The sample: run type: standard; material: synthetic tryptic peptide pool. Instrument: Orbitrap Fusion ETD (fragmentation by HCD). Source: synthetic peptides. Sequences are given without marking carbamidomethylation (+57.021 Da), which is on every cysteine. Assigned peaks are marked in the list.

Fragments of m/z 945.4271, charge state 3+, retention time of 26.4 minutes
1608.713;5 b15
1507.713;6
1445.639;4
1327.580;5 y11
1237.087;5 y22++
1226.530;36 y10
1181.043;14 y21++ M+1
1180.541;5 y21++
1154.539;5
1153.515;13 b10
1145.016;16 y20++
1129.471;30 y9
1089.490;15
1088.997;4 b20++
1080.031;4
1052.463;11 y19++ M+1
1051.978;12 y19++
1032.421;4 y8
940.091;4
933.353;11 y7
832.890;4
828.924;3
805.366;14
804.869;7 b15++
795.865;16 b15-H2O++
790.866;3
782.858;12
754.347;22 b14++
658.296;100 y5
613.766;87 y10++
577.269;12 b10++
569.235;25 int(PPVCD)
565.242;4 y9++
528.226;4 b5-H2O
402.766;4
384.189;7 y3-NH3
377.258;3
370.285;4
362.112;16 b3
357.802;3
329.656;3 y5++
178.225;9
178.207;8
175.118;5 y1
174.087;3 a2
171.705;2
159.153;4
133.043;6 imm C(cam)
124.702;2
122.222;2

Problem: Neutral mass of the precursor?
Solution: M = (m/z − 1.00728) × 3 = 2833.259 Da.

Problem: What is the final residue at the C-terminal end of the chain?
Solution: R, arginine.

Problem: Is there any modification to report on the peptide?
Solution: Modifications to report: none.

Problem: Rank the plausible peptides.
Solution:
1. NSCLAWHRGAPAGETPPVCDPCPER | 99%

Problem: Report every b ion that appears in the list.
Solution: b3, b10, b14, b15 and b20.